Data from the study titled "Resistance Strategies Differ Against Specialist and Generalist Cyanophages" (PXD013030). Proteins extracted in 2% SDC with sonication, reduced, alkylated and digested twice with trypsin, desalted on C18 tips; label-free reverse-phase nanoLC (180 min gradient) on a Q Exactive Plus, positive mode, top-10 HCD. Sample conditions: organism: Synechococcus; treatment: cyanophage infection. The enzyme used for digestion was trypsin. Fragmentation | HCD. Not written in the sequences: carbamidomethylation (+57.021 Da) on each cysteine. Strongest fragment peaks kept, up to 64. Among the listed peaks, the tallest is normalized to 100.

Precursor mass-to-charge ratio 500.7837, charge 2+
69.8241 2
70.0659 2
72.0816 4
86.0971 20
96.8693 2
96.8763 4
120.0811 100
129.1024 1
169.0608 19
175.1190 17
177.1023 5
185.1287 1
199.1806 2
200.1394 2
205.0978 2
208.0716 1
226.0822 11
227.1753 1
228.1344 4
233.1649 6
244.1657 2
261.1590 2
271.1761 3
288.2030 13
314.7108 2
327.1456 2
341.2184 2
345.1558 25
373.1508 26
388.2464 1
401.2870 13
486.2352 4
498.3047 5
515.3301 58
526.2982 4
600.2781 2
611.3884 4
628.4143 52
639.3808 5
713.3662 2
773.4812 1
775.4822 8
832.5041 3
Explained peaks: y1 = 175.12 | y2 = 288.20 | y3 = 401.29 | y4 = 515.33 | y5 = 628.41 | y5++ = 314.71 | y6 = 775.48 | y6++ = 388.25 | y7 = 832.50 | b2 = 169.06 | b3 = 226.08 | b4 = 373.15 | b5 = 486.24 | b6 = 600.28 | b7 = 713.37 | y2-NH3 = 271.18 | y4-NH3 = 498.30 | y5-NH3 = 611.39 | b3-H2O = 208.07 | a4 = 345.16 | internal GF-CO = 177.10 | internal IL-CO = 199.18 | internal LN-CO = 200.14 | internal GF = 205.10 | internal IL = 227.18 | internal LN = 228.13 | internal FL-CO = 233.16 | internal FL = 261.16 | internal LNI = 341.22 | immonium L/I = 86.10 | immonium F = 120.08
Top candidate: AN(-17.03)GFLNILR (confidence 0.75)
Measured neutral mass: 999.553 Da